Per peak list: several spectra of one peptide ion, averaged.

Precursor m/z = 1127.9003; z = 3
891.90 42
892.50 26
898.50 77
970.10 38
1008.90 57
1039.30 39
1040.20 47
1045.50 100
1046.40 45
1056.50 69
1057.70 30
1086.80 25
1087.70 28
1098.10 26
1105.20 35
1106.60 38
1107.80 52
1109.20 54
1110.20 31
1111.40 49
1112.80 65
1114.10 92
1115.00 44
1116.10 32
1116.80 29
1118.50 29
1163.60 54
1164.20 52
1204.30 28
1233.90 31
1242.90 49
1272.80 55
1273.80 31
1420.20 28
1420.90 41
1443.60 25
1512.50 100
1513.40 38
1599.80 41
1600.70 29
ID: TEQPSPVVHSFPHPELPEAFVGTPISNPSQR
Posterior probability: 0.90
Could also be: none found
Elemental formula: C152H229N41O47
Calculated mass: 3380.6790 Da
Share of listed intensity explained: 47%
Bond coverage: 10 of 30
Order taken from the database: T1-Q3, P4-S5, P6-V8, S10-F11, P12-H13, P14-L16, P17-F20, G22-T23, P24-R31
Peak labels: {"b16++": 891.90, "y8": 898.50, "y18++": 970.10, "y28+++": 1008.90, "y10": 1056.50, "y10 M+1": 1057.70, "y20++": 1086.80, "b20++": 1114.10, "b21++": 1163.60, "y22++": 1204.30, "b23++": 1242.90, "y23++": 1272.80, "y26++": 1420.20, "b13": 1443.60, "y28++": 1512.50, "y15": 1599.80, "y15 M+1": 1600.70}

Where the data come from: Species: Rattus norvegicus. Ions fragmented via CID. Fragment m/z values are accurate only to about 0.5.